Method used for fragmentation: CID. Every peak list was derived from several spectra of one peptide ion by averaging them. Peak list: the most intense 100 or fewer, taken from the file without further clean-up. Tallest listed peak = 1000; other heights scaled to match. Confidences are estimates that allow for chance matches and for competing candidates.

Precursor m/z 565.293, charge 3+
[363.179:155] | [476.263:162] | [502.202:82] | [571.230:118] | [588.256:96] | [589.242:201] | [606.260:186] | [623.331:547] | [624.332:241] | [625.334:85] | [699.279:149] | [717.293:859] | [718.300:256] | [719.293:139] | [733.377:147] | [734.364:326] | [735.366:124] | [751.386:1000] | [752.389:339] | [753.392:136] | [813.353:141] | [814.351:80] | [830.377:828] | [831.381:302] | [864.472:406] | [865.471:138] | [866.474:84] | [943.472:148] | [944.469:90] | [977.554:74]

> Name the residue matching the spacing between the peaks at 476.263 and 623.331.
The separation is 147.068, consistent with phenylalanine (F) at residue mass 147.068.

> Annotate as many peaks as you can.
y3 at 363.179, y4 at 476.263, b4 at 502.202, b5-H2O at 571.230, b5 at 589.242, y5 at 623.331, y5 iso1 at 624.332, y5 iso2 at 625.334, b6-H2O at 699.279, b6 at 717.293, b6 iso1 at 718.300, b6 iso2 at 719.293, y6-H2O at 733.377, y6-NH3 at 734.364, y6-NH3 iso1 at 735.366, y6 at 751.386, y6 iso1 at 752.389, y6 iso2 at 753.392, b7-NH3 at 813.353, b7-NH3 iso1 at 814.351, b7 at 830.377, b7 iso1 at 831.381, y7 at 864.472, y7 iso1 at 865.471, y7 iso2 at 866.474, b8 at 943.472, b8 iso1 at 944.469, y8 at 977.554

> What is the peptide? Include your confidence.
KEDESQLLQFLDTK
Confidence: near certain

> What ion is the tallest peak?
Peak at m/z 751.386, assigned y6: the last 6 residues (QFLDTK), charge 1+.